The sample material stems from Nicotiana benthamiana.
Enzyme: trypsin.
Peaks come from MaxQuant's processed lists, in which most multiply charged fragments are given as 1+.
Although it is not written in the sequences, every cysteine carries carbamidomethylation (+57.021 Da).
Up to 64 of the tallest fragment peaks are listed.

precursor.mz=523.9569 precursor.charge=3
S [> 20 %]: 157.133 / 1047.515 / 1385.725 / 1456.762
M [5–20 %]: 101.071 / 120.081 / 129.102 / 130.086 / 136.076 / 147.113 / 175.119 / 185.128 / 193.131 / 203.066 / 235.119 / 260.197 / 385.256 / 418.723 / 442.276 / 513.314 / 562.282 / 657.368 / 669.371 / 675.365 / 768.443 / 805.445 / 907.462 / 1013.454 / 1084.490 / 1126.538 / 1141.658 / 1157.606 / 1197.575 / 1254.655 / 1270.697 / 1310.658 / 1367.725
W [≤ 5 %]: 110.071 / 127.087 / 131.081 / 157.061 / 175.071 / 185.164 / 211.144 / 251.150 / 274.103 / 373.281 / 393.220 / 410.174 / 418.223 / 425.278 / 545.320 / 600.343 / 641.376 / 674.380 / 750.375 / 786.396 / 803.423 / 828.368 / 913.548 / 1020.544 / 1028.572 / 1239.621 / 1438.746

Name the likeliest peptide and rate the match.
1. IADELDRTPGEILK 0.90

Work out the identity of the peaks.
y1: 147.113
y2: 260.197
y3: 373.281
y8: 913.548
y9: 1028.572
y10: 1141.658
y11: 1270.697
y12: 1385.725
y13: 1456.762
b2: 185.128
b11: 1197.575
b12: 1310.658
y1-H2O: 129.102
y1-NH3: 130.086
y12-H2O: 1367.725
y13-H2O: 1438.746
a2: 157.133

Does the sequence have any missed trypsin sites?
Yes, 1: after R7.